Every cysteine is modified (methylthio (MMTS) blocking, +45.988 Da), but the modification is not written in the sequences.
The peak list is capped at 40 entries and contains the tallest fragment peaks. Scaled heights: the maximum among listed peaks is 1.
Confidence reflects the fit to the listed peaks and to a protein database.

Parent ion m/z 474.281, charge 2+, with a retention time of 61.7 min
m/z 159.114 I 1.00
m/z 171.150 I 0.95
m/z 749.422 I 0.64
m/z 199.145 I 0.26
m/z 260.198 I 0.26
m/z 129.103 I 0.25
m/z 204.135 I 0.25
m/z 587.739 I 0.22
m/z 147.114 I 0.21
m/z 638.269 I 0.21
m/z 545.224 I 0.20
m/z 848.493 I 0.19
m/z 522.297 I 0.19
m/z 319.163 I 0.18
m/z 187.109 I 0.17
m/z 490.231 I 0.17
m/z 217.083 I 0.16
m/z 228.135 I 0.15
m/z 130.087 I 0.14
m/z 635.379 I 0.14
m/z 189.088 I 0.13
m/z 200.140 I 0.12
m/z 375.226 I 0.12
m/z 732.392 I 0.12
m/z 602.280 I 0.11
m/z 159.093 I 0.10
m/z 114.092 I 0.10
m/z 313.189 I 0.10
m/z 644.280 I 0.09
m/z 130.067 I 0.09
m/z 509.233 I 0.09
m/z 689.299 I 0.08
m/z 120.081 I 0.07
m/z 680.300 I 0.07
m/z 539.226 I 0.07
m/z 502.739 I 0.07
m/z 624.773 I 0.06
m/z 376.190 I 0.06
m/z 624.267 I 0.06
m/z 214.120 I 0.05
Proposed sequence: VVNLFDLK - near certain
Mods: none
Share of listed intensity explained: 54%
Bond coverage: 7 of 7
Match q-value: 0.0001
Protein match: Protein adenylyltransferase SelO, mitochondrial (FMP40, Q08968)
Protein positions: 136-143
Protein's organism: Saccharomyces cerevisiae
Neutral mass: 946.547 Da
Matched peaks: 120.081 [immonium F], 129.103 [y1-H2O], 130.087 [y1-NH3], 147.114 [y1], 171.150 [a2], 199.145 [b2], 200.140 [internal-NL-CO], 214.120 [internal-VN], 228.135 [internal-NL], 260.198 [y2], 313.189 [b3], 375.226 [y3], 376.190 [internal-LFD], 490.231 [internal-NLFD], 522.297 [y4], 635.379 [y5], 732.392 [y6-NH3], 749.422 [y6], 848.493 [y7]

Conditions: Biological source: Saccharomyces cerevisiae. Experimental condition: material: mitochondria; method: Orbitrap Exploris 480, DDA positive mode. The proteins had been digested by trypsin.